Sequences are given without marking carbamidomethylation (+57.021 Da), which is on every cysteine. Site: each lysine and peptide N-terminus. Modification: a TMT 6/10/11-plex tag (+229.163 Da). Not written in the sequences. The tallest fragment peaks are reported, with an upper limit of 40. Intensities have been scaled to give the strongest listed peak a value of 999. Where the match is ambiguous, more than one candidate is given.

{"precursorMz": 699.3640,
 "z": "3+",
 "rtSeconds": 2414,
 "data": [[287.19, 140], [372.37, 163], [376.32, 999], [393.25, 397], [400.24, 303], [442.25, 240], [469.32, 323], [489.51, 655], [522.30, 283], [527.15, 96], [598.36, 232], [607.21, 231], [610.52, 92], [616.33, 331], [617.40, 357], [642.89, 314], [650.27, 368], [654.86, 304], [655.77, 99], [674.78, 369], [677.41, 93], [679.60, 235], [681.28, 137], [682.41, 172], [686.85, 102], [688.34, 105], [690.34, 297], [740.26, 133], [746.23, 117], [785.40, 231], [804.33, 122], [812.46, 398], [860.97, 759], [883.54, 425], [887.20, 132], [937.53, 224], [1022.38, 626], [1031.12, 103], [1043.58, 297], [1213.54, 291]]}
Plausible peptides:
  TPSTPVACST(+79.97)PAQLK: 80%
  TPSTPVACS(+79.97)TPAQLK: 20%
Source protein: ATPase family AAA domain-containing protein 2 (ATAD2, Q6PL18)
Fragment annotation for the leading candidate: 376.32 y1, 489.51 y2, 617.40 y3, 688.34 y4, 785.40 y5, 393.25 y5^2+, 527.15 y7^2+, 1213.54 y8, 642.89 y9^2+, 616.33 b4, 812.46 b6, 442.25 b7^2+, 1043.58 b8, 522.30 b8^2+, 740.26 b12^2+, 804.33 b13^2+, 860.97 b14^2+, 400.24 a2, 598.36 b4-H2O or y8-H2O^2+, 607.21 y8^2+ or b10-H3PO4^2+, 883.54 b7 or y14^2+

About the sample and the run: Material from Homo sapiens was analysed. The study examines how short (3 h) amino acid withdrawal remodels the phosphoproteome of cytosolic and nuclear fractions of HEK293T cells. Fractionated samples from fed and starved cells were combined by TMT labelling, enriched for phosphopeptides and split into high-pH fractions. Sample conditions: strain: HEK293T; material: cells; extract: phosphopeptide enrichment (Fe-NTA); fraction: 6. Protein cleavage by trypsin. Mass spectrometer: Orbitrap Fusion Lumos. Fragmentation method: CID. Low-resolution MS/MS; allow 0.5 m/z on fragment masses.